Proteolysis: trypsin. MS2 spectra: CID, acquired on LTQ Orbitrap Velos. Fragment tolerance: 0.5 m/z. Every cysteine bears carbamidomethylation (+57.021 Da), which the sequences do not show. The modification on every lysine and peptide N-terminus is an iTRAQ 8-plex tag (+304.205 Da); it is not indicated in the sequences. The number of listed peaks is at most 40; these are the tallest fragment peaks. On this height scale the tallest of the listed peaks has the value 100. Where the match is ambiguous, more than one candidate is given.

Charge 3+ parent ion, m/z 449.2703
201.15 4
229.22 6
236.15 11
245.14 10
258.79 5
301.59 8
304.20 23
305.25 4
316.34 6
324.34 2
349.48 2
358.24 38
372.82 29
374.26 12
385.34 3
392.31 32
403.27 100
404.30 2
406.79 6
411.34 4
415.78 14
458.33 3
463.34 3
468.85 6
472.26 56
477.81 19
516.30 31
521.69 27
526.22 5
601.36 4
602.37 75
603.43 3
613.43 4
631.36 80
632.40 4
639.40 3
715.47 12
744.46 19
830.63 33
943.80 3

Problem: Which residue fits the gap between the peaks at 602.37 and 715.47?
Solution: Subtraction gives 113.10, which matches the residue mass of leucine or isoleucine (L/I) (113.08).

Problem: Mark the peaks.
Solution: 304.20 (y2) | 403.27 (y3) | 516.30 (y4) | 258.79 (y4++) | 631.36 (y5) | 316.34 (y5++) | 744.46 (y6) | 372.82 (y6++) | 477.81 (y8++) | 392.31 (b1) | 245.14 (b2++) | 602.37 (b3) | 715.47 (b4) | 358.24 (b4++) | 830.63 (b5) | 415.78 (b5++) | 472.26 (b6++) | 521.69 (b7++) | 385.34 (y3-H2O) | 613.43 (y5-H2O) | 468.85 (y8-H2O++) | 406.79 (b5-H2O++) | 463.34 (b6-H2O++) | 404.30 (y3 isotope) | 603.43 (b3 isotope) | 632.40 (y5 isotope)

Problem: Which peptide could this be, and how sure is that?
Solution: SPLLDIVER
Estimated confidence: 99%

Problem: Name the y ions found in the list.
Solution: y2, y3, y4, y5, y6 and y8.